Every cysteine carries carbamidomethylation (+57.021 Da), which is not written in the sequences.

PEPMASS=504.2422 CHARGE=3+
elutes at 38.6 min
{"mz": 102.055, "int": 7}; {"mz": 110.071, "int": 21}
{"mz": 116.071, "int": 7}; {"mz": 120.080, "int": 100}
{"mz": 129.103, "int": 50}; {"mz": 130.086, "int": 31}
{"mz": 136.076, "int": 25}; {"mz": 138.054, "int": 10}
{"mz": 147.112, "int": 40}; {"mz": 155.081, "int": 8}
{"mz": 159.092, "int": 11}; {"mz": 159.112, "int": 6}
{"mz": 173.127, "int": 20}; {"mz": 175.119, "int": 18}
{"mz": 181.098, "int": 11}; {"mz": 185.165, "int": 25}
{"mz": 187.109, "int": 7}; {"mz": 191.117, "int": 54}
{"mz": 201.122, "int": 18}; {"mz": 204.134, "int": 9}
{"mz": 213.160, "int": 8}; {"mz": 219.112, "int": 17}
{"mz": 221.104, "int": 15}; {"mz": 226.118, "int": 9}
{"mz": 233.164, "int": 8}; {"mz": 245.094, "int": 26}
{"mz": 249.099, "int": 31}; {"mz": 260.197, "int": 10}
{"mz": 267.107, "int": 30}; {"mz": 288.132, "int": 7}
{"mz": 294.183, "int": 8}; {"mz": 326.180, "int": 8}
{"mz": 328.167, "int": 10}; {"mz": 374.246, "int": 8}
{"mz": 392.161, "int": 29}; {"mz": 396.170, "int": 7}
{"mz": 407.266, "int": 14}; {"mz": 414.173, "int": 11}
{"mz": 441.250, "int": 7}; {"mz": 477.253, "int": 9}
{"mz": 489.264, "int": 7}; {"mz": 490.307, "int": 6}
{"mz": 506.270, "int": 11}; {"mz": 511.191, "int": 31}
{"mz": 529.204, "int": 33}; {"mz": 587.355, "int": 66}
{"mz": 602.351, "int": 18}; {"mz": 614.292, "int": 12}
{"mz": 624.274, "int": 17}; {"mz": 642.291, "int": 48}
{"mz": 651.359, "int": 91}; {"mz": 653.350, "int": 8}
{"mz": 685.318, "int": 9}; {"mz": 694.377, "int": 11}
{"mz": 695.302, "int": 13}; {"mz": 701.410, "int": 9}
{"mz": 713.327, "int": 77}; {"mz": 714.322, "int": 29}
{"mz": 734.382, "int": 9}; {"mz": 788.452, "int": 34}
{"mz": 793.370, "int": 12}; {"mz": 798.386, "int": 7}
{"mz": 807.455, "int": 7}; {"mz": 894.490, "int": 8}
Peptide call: EHFDLAM(+15.99)PM(+15.99)FLK
Probability: 99%
Modified residues: oxidation on M7 and oxidation on M9
Chemical formula: C69H103N15O19S2
Calculated mass: 1509.6996 Da
Error: +3.4 ppm
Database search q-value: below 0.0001
Precursor neutral mass: 1509.705 Da
Identified fragments:
{"mz": 102.055, "int": 7} (a1); {"mz": 110.071, "int": 21} (immonium H)
{"mz": 116.071, "int": 7} (unassigned); {"mz": 120.080, "int": 100} (immonium F)
{"mz": 129.103, "int": 50} (y1-H2O); {"mz": 130.086, "int": 31} (y1-NH3)
{"mz": 136.076, "int": 25} (unassigned); {"mz": 138.054, "int": 10} (unassigned)
{"mz": 147.112, "int": 40} (y1); {"mz": 155.081, "int": 8} (unassigned)
{"mz": 159.092, "int": 11} (unassigned); {"mz": 159.112, "int": 6} (unassigned)
{"mz": 173.127, "int": 20} (unassigned); {"mz": 175.119, "int": 18} (unassigned)
{"mz": 181.098, "int": 11} (unassigned); {"mz": 185.165, "int": 25} (unassigned)
{"mz": 187.109, "int": 7} (unassigned); {"mz": 191.117, "int": 54} (unassigned)
{"mz": 201.122, "int": 18} (unassigned); {"mz": 204.134, "int": 9} (y3++)
{"mz": 213.160, "int": 8} (unassigned); {"mz": 219.112, "int": 17} (unassigned)
{"mz": 221.104, "int": 15} (unassigned); {"mz": 226.118, "int": 9} (unassigned)
{"mz": 233.164, "int": 8} (unassigned); {"mz": 245.094, "int": 26} (internal M(+15.99)P)
{"mz": 249.099, "int": 31} (b2-H2O); {"mz": 260.197, "int": 10} (y2)
{"mz": 267.107, "int": 30} (b2); {"mz": 288.132, "int": 7} (unassigned)
{"mz": 294.183, "int": 8} (y5-CH4SO++); {"mz": 326.180, "int": 8} (y5++)
{"mz": 328.167, "int": 10} (unassigned); {"mz": 374.246, "int": 8} (unassigned)
{"mz": 392.161, "int": 29} (internal PM(+15.99)F); {"mz": 396.170, "int": 7} (b3-H2O)
{"mz": 407.266, "int": 14} (y3); {"mz": 414.173, "int": 11} (b3)
{"mz": 441.250, "int": 7} (unassigned); {"mz": 477.253, "int": 9} (unassigned)
{"mz": 489.264, "int": 7} (unassigned); {"mz": 490.307, "int": 6} (unassigned)
{"mz": 506.270, "int": 11} (unassigned); {"mz": 511.191, "int": 31} (b4-H2O)
{"mz": 529.204, "int": 33} (b4); {"mz": 587.355, "int": 66} (y5-CH4SO)
{"mz": 602.351, "int": 18} (unassigned); {"mz": 614.292, "int": 12} (y10-NH3++)
{"mz": 624.274, "int": 17} (b5-H2O); {"mz": 642.291, "int": 48} (b5)
{"mz": 651.359, "int": 91} (y5); {"mz": 653.350, "int": 8} (unassigned)
{"mz": 685.318, "int": 9} (unassigned); {"mz": 694.377, "int": 11} (unassigned)
{"mz": 695.302, "int": 13} (b6-H2O); {"mz": 701.410, "int": 9} (unassigned)
{"mz": 713.327, "int": 77} (b6); {"mz": 714.322, "int": 29} (unassigned)
{"mz": 734.382, "int": 9} (unassigned); {"mz": 788.452, "int": 34} (unassigned)
{"mz": 793.370, "int": 12} (unassigned); {"mz": 798.386, "int": 7} (y6)
{"mz": 807.455, "int": 7} (unassigned); {"mz": 894.490, "int": 8} (unassigned)

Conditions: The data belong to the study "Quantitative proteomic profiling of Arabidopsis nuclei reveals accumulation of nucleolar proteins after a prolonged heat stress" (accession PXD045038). Sample source (organism): Arabidopsis thaliana. The study asks how heat stress changes the nuclear proteome of Arabidopsis seedlings. Nuclei were isolated from 15-day-old Col-0 seedlings at 22 °C, after 37 °C for 4 h or 24 h, and after 24 h recovery at 22 °C, with three biological replicates each, and analysed by label-free quantification. The sample: strain: Col-0; material: seedling nuclei; time: 15-day-old seedlings; medium: MS medium with 1% sucrose; extract: nuclear protein extract. enzyme=trypsin. Instrument | Q Exactive Plus.